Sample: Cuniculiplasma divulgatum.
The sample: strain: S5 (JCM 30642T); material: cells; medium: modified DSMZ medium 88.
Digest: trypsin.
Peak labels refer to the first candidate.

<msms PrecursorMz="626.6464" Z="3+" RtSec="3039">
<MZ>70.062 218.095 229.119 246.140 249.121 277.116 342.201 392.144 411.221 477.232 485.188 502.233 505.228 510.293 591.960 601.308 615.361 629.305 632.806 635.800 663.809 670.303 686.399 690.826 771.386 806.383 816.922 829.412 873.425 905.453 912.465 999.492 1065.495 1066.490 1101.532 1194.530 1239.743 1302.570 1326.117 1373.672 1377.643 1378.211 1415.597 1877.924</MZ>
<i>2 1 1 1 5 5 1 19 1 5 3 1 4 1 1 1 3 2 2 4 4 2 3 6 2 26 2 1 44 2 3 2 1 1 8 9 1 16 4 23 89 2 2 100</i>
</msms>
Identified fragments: 615.361 is y6 | 686.399 is y7 | 816.922 is y16 2+ | 873.425 is y17-H2O 2+ | 218.095 is a2 | 1877.924 is parent
Putative peptide: NMAHLC(+57.02)IAGSHAVNGVAR, 60%
Precursor neutral mass: 1876.917 Da